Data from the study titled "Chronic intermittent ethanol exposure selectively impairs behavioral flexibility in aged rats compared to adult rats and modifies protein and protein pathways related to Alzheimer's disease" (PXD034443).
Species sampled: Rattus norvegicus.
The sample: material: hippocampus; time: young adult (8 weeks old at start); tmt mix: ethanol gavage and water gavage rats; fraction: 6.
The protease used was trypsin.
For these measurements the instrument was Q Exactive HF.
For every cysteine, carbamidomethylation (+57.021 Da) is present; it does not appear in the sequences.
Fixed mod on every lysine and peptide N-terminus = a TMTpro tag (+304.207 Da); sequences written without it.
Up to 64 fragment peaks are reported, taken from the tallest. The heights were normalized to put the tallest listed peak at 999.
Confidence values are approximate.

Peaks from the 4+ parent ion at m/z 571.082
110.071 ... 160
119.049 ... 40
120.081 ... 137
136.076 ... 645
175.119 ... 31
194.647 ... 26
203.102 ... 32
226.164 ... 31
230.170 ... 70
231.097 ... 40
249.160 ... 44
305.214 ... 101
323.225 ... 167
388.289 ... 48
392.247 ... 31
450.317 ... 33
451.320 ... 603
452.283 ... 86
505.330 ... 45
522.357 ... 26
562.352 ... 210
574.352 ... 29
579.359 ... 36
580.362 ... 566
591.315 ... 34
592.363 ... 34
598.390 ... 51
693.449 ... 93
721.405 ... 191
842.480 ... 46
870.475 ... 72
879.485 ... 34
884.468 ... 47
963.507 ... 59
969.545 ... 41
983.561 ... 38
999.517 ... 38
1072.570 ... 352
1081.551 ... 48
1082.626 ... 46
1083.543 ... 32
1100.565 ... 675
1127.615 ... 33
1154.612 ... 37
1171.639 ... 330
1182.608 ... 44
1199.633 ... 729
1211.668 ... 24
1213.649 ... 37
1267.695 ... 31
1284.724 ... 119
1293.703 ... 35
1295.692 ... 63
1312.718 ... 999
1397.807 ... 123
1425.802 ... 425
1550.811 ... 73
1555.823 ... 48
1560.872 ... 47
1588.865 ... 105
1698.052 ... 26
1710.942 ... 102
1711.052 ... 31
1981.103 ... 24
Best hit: TEVNTNHVLIYIEK
ID confidence: very strong, 98%
Modified residues: only the fixed ones | Cleavages seen: 8 of 13 | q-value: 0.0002 | Measured neutral mass: 2280.299 Da
Identified fragments:
y1	451.32
y1²⁺	226.16
y2	580.36
y3	693.45
b6	963.51
b7	1100.57
b8	1199.63
b9	1312.72
b10	1425.80
b11	1588.87
y2-H2O	562.35
b7-NH3	1083.54
b8-NH3	1182.61
b8-H2O²⁺	591.32
b9-NH3	1295.69
b12-H2O²⁺	842.48
a7	1072.57
a8	1171.64
a9	1284.72
a10	1397.81
a11	1560.87
imm(H)	110.07
imm(Y)	136.08
intact tag	305.21